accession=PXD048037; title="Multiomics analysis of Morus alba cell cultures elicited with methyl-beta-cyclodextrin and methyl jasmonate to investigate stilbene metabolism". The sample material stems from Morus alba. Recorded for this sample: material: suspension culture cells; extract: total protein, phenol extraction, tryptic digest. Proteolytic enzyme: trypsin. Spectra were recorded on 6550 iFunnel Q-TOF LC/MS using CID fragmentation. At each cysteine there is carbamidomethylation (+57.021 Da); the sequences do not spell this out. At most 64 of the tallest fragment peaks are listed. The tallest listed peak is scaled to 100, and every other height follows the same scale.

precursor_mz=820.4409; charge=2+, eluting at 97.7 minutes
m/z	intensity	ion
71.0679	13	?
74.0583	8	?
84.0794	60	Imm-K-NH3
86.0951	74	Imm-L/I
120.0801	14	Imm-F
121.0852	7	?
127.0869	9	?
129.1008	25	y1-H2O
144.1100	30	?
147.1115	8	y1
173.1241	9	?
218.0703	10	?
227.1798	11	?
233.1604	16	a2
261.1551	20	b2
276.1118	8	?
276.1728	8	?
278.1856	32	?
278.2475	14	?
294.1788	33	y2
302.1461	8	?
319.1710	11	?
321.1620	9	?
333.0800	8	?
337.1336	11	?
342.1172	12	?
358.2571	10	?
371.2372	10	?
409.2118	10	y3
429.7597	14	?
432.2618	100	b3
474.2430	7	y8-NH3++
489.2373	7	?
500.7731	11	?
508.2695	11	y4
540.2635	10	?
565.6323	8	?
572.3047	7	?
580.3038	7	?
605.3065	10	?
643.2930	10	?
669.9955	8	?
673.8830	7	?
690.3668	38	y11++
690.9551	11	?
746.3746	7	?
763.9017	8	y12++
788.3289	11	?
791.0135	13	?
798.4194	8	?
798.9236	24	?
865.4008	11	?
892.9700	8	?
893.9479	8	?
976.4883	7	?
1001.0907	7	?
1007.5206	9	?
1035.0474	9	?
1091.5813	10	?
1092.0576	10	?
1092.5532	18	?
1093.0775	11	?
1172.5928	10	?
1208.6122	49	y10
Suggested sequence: LFK[Carbamyl]PFDELVVDFK
Estimated confidence: 0.90
Not ruled out: none
Modified residues: carbamylation on K3; Mass error: +0.9 ppm; Share of listed intensity explained: 47%; Cleavages seen: 7 of 12; Protein: Protein disulfide-isomerase (L484_013361, W9R743); Neutral mass: 1638.867 Da